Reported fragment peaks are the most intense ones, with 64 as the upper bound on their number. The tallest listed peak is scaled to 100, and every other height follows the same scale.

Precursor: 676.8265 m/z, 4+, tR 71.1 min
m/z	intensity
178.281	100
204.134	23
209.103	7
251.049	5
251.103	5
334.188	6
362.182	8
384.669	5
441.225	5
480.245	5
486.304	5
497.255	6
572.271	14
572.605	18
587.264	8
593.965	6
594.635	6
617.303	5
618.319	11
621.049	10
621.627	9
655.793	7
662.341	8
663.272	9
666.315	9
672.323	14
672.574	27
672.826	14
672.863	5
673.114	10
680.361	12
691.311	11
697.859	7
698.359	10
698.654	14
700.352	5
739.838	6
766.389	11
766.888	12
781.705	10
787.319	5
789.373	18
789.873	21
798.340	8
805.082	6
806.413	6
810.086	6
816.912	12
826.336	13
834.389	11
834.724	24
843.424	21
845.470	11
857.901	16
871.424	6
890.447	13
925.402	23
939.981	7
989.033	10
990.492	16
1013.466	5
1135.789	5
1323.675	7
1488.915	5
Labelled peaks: 204.134 (y2); 209.103 (internal-HA); 251.103 (internal-YS); 334.188 (a3); 362.182 (b3); 480.245 (y4); 572.271 (b15^3+); 572.605 (b15^3+ 13C); 587.264 (b10^2+); 593.965 (y15^3+); 655.793 (b11^2+); 662.341 (y11^2+); 663.272 (b6); 672.323 (prec-H2O^4+); 672.574 (prec-NH3^4+); 672.826 (prec-NH3^4+ 13C); 680.361 (y6); 691.311 (b12^2+); 697.859 (y12^2+); 698.359 (y12^2+ 13C); 700.352 (y18^3+); 739.838 (b13^2+); 766.389 (y13^2+); 766.888 (y13^2+ 13C); 781.705 (y20^3+); 789.373 (b14^2+); 789.873 (b14^2+ 13C); 798.340 (a7); 816.912 (y14^2+); 826.336 (b7); 834.389 (b21^3+); 834.724 (b21^3+ 13C); 843.424 (y7); 857.901 (b15^2+); 890.447 (y15^2+); 925.402 (b8); 939.981 (y16^2+); 990.492 (y8); 1323.675 (y11)
Plausible peptides:
  (-17.03)-QLHDEGYVFTHAPVHFYSIFEGK | 99%
Chemical formula: C129H174N30O35
Precursor error: +0.4 ppm
Matched intensity: 64%
Cleavages seen: 16 of 22

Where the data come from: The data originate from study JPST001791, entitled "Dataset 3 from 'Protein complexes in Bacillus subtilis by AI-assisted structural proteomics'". The sample comes from Bacillus subtilis subsp. subtilis str. 168. Cells crosslinked in suspension with DSSO, lysed; soluble proteome fractionated by protein SEC into pools; tryptic digestion; crosslinked peptides enriched by SCX and separated by peptide SEC; Orbitrap Fusion Lumos or Q Exactive HF LC-MS/MS. Digestion protease: trypsin. Analysis was carried out on Orbitrap Fusion Lumos.